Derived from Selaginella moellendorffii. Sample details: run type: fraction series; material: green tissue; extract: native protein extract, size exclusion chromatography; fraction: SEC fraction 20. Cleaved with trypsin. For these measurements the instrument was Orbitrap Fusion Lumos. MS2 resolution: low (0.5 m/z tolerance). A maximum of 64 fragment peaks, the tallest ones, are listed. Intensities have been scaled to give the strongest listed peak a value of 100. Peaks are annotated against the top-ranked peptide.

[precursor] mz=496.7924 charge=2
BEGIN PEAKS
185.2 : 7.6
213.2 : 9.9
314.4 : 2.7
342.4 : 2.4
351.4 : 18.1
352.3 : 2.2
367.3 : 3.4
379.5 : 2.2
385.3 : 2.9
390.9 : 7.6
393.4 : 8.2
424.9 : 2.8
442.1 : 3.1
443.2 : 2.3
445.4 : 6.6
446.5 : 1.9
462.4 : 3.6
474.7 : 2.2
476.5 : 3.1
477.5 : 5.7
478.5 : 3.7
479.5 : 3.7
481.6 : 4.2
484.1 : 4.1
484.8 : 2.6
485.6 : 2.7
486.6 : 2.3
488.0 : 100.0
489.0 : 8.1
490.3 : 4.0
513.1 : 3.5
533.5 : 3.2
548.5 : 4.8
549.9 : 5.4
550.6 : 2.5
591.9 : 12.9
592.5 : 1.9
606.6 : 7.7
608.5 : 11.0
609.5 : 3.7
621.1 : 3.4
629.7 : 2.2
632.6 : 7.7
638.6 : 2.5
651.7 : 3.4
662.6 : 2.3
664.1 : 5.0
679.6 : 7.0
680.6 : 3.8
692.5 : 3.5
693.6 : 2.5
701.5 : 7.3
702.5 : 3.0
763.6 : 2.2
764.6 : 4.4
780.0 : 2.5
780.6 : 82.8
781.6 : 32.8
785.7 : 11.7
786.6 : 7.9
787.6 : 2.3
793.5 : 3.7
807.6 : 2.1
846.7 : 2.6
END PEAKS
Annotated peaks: 445.4 y4, 608.5 y5, 679.6 y6, 780.6 y7, 213.2 b2, 314.4 b3, 385.3 b4, 548.5 b5, 846.7 b8, 763.6 y7-NH3, 367.3 b4-H2O, 488.0 precursor-H2O++, 446.5 y4 iso1, 609.5 y5 iso1, 680.6 y6 iso1, 781.6 y7 iso1
Call: LVTAYGQLK
Estimated probability: 99%
Theoretical neutral mass: 991.5702 Da
Precursor error: +0.0 ppm
Matched intensity: 56%